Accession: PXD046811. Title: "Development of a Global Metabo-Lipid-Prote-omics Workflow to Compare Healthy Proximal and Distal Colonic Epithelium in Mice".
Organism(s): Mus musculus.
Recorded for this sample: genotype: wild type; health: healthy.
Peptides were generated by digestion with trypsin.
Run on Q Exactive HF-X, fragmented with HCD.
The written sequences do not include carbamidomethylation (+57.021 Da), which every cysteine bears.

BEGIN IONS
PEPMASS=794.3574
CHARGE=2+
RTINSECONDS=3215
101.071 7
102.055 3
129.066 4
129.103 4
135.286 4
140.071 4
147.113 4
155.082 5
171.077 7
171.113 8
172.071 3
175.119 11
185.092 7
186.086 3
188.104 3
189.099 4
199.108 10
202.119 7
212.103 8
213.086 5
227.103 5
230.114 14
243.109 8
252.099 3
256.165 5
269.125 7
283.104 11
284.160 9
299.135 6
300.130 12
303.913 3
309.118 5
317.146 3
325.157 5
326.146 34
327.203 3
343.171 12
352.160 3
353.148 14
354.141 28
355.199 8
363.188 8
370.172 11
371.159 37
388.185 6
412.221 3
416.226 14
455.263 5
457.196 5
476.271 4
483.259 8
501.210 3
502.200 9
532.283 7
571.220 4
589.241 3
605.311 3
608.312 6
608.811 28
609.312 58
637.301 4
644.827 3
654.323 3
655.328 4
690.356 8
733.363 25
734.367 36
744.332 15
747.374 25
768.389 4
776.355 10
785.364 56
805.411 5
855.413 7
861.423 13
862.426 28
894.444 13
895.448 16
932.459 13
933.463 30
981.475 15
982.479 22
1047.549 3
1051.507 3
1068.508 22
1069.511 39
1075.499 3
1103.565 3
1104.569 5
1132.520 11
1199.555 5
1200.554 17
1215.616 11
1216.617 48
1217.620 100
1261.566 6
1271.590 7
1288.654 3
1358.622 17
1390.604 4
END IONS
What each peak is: nothing assigned
Leading candidate: unassigned